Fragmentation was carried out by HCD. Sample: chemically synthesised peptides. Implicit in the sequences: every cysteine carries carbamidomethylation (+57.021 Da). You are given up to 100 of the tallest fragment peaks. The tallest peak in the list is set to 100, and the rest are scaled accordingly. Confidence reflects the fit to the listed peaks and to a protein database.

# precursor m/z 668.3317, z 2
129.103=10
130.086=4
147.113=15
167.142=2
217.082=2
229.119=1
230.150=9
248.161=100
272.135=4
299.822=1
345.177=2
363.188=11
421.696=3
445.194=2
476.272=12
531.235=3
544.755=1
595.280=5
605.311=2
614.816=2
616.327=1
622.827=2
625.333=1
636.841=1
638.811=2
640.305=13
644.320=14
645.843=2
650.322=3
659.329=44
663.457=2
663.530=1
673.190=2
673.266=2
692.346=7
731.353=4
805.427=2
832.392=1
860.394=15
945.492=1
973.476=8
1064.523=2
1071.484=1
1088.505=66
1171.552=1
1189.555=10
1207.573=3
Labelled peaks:
ion	m/z
y1 +K	147.11
y2 +T	248.16
y3 +D	363.19
y4 +L	476.27
y5 +E	605.31
y6 +S	692.35
y7 +I	805.43
y9 +CV	1064.52
b2 +RD	272.14
b4 +CV	531.24
b5 +I	644.32
b6 +S	731.35
b7 +E	860.39
b8 +L	973.48
b9 +D	1088.51
b9++	544.76
b10 +T	1189.56
b10++	595.28
y1-H2O	129.10
y1-NH3	130.09
y2-H2O	230.15
y3-H2O	345.18
b7-H2O++	421.70
b9-NH3	1071.48
b10-H2O	1171.55
a5	616.33
prec-H2O++	659.33
internal SE	217.08
internal LD	229.12
internal SELD	445.19
Candidate: RDCVISELDTK (prob. 99%)
Monoisotopic mass: 1334.6500 Da
Mass error: -0.9 ppm
Share of listed intensity explained: 90%
Neutral mass: 1334.649 Da